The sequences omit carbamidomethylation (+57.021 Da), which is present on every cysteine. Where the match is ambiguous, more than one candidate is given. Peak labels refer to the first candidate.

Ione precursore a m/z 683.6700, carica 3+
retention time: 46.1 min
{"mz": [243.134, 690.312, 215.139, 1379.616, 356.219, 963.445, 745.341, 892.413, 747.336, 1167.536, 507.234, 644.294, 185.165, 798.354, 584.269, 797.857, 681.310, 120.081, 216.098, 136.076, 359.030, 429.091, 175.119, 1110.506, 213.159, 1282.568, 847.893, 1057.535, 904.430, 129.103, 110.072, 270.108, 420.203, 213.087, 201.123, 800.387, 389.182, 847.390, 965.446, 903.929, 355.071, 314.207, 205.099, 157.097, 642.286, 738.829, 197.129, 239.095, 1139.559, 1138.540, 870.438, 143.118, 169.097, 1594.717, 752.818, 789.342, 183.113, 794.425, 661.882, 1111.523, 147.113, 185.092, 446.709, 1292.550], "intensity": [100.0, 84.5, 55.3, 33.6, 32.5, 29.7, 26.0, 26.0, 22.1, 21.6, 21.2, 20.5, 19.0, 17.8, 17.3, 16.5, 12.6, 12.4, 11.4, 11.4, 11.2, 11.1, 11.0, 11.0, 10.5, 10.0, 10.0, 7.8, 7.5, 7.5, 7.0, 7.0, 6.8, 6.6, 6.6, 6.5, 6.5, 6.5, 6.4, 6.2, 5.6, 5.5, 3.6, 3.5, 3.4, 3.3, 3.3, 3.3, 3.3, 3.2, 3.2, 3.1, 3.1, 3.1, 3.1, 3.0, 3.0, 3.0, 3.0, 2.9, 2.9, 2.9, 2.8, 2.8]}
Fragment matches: 175.119: y(1) +R; 420.203: y(3) +MN; 507.234: y(4) +S; 644.294: y(5) +H; 745.341: y(6) +T; 892.413: y(7) +F; 446.709: y(7)++; 963.445: y(8) +A; 1110.506: y(9) +F; 1167.536: y(10) +G; 584.269: y(10)++; 1282.568: y(11) +D; 1379.616: y(12) +P; 690.312: y(12)++; 747.336: y(13)++ +N; 1594.717: y(14) +T; 797.857: y(14)++; 847.390: y(15)++ +V; 903.929: y(16)++ +L; 243.134: b(2) +IE; 356.219: b(3) +L; 681.310: y(12)-H2O++; 789.342: y(14)-NH3++; 215.139: a(2); 183.113: internal-VT-H2O; 185.092: internal-PD-CO; 185.165: internal-LV-CO; 201.123: internal-VT; 205.099: internal-GF; 213.087: internal-PD; 213.159: internal-LV; 216.098: internal-TN; 270.108: internal-PDG; 314.207: internal-LVT; 110.072: imm H; 120.081: imm F; 798.354: y(14)++ M+1; 847.893: y(15)++ M+1; 904.430: y(16)++ M+1
Proposed sequence: IELVTNPDGFAFTHSMNR (0.99)
Modifications: none
Theoretical neutral mass: 2047.9786 Da
Error: +4.7 ppm
Intensity explained: 85%
Bond coverage: 15 of 17
Protein: Carboxypeptidase A5 (CPA5, Q8WXQ8)
Location: 234-251
Species: Homo sapiens

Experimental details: The sample material stems from Homo sapiens. Fragmentation used: HCD.